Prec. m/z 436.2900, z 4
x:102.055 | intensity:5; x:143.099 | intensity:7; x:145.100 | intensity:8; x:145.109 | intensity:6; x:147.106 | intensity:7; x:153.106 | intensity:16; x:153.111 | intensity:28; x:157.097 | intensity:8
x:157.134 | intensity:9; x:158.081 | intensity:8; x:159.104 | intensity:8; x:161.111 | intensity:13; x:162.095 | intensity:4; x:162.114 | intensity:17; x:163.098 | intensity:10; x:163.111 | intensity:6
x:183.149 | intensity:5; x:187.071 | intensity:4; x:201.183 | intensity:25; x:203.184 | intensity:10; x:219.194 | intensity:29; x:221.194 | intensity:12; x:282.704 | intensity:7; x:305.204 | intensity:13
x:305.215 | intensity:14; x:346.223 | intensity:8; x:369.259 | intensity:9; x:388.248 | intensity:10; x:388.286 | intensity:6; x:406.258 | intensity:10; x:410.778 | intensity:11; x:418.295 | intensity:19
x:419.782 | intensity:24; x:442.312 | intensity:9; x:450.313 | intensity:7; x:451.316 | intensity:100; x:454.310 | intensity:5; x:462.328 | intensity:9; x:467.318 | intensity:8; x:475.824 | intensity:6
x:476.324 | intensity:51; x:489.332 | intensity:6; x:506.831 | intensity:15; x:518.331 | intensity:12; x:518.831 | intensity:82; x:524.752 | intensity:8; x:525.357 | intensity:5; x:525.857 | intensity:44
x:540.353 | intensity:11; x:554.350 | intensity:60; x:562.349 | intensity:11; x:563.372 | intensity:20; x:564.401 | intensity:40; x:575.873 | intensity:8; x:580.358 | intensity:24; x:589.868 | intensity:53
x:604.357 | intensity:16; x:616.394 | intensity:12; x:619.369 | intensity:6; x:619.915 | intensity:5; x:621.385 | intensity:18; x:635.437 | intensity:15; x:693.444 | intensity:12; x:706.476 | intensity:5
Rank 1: [+304.2054]-LADK[+304.2054]AAIK[+304.2054] - 99%
PTMs: an iTRAQ 8-plex tag on the N-terminus, an iTRAQ 8-plex tag on K4 and an iTRAQ 8-plex tag on K8 | Chemical formula: C58[13C]21H140N19[15N]3O20 | Theoretical neutral mass: 1741.1230 Da | Error: +4.5 ppm | Intensity explained: 40% | Cleavages seen: 7 of 7 | Stretches of unproven order: none
Annotation: {"451.316": "y1", "518.831": "b4^2", "554.350": "b5^2", "589.868": "b6^2", "564.401": "y2", "418.295": "b1", "604.357": "b3", "635.437": "y3", "305.215": "cleaved tag", "282.704": "y2^2", "489.332": "b2", "619.369": "int ADK[+304.2054]", "706.476": "y4"}

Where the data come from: Source organism: Phaeodactylum tricornutum. Experimental condition: material: cells; fraction: fraction 1. Instrument = LTQ Orbitrap Velos.